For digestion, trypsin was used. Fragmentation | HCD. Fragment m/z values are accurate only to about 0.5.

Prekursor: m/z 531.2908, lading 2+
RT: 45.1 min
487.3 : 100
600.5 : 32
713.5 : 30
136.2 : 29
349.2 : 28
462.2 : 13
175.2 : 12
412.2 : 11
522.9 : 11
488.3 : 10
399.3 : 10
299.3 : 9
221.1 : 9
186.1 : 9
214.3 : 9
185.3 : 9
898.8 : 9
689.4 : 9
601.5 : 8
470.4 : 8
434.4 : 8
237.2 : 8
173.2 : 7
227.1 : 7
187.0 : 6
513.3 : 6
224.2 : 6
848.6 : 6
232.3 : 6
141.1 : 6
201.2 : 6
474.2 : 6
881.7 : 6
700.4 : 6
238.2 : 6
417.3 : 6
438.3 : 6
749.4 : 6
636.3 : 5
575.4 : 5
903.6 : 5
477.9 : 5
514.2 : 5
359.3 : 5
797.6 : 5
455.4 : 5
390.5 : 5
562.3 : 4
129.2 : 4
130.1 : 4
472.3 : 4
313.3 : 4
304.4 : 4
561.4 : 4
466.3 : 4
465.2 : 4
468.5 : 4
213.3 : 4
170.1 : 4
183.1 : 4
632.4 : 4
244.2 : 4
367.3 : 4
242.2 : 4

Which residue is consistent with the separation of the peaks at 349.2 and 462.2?
Gap: 113.0 | Match: leucine or isoleucine (L/I) | Residue mass: 113.1

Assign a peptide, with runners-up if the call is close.
YGQLIPSQR - 99%

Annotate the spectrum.
y4 (487.3); y5 (600.5); y6 (713.5); b3 (349.2); b4 (462.2); y1 (175.2); y4 M+1 (488.3); b2 (221.1); y5 M+1 (601.5); b5 (575.4); y4^2 (244.2)

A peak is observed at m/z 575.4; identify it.
m/z 575.4, ion b5, the first 5 residues (YGQLI), charge 1+.